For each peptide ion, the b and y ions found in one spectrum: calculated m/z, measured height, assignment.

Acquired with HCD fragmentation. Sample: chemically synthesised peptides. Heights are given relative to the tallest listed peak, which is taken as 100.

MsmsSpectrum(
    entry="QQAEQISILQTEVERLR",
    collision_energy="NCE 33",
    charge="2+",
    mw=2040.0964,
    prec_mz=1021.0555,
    masses=[175.119, 257.124, 288.203, 328.162, 444.304, 457.204, 573.347, 585.263, 672.415, 698.347, 728.928, 792.957, 801.458, 857.478, 892.997, 898.463, 902.505, 934.000, 957.026, 1030.564, 1143.648, 1256.732, 1343.764, 1456.848, 1753.908, 1866.992],
    heights=[100, 46, 28, 28, 63, 28, 9, 20, 44, 18, 16, 78, 10, 6, 26, 11, 16, 6, 8, 17, 19, 7, 28, 10, 7, 14],
    label=["y1", "b2", "y2", "b3", "y3", "b4", "y4", "b5", "y5", "b6", "y12++", "y13++", "y6", "y14++", "y15++", "b8", "y7", "b16++", "y16++", "y8", "y9", "y10", "y11", "y12", "b15", "b16"]
)

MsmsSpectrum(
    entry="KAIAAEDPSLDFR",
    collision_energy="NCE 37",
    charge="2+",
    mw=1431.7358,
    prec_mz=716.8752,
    masses=[175.119, 200.139, 313.223, 322.187, 367.695, 384.261, 437.214, 455.298, 584.340, 699.367, 734.383, 849.410, 978.453, 1049.490, 1120.527, 1233.611, 1304.648],
    heights=[13, 8, 7, 60, 1, 7, 1, 4, 1, 7, 100, 7, 9, 15, 19, 7, 7],
    label=["y1", "b2", "b3", "y2", "y6++", "b4", "y3", "b5", "b6", "b7", "y6", "y7", "y8", "y9", "y10", "y11", "y12"]
)

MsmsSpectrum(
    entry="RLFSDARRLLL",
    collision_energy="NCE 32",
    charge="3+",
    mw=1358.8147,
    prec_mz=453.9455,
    masses=[132.102, 245.186, 270.192, 335.740, 371.258, 417.261, 504.293, 514.371, 545.822, 619.320, 690.357],
    heights=[5, 1, 1, 1, 100, 1, 2, 1, 2, 52, 1],
    label=["y1", "y2", "b2", "y5++", "y6++", "b3", "b4", "y4", "y9++", "b5", "b6"]
)